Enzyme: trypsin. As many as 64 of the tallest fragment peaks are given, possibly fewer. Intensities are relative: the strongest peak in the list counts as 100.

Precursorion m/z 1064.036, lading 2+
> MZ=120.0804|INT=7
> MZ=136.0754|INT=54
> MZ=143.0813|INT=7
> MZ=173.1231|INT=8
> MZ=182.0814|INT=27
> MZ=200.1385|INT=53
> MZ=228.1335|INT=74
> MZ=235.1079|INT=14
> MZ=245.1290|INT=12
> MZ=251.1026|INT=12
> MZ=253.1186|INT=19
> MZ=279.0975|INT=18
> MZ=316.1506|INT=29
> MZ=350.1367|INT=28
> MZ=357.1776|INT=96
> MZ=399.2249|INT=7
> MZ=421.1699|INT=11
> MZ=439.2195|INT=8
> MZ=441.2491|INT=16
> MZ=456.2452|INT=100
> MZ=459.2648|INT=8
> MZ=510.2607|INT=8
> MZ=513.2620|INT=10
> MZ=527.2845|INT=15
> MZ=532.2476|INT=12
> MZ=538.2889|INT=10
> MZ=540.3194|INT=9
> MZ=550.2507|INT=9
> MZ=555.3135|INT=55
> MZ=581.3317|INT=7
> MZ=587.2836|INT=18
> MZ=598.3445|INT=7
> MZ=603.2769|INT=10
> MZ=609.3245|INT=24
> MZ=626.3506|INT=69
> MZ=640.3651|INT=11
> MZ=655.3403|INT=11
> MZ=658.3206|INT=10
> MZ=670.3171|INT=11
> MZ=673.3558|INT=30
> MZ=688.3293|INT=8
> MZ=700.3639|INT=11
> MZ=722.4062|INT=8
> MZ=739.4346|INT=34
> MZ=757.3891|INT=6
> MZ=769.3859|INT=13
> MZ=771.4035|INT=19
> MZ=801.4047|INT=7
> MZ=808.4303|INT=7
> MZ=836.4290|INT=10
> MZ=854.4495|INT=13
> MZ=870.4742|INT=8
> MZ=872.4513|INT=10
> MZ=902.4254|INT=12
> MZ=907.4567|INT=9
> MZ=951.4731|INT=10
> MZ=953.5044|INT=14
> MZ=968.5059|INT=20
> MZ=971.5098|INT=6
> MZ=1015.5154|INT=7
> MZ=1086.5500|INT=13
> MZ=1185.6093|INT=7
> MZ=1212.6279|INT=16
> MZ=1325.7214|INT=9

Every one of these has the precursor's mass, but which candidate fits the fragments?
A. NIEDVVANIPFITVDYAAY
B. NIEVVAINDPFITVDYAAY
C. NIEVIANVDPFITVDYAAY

Candidate B: NIEVVAINDPFITVDYAAY.

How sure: 0.99
Annotated peaks: 120.08 (F immonium); 136.08 (Y immonium); 143.08 (internal AA); 182.08 (y(1)); 200.14 (a(2)); 228.13 (b(2)); 235.11 (y(2)-H2O); 245.13 (internal PF); 251.10 (internal DY-CO); 253.12 (y(2)); 279.10 (internal DY); 316.15 (internal TVD); 350.14 (internal DYA); 357.18 (b(3)); 399.22 (internal EVVA); 421.17 (internal DYAA); 439.22 (b(4)-NH3); 456.25 (b(4)); 538.29 (b(5)-NH3); 555.31 (b(5)); 609.32 (b(6)-NH3); 626.35 (b(6)); 673.36 (internal PFITVD); 722.41 (b(7)-NH3); 739.43 (b(7)); 951.47 (b(9)-NH3); 968.51 (b(9)); 1212.63 (b(11)); 1325.72 (b(12))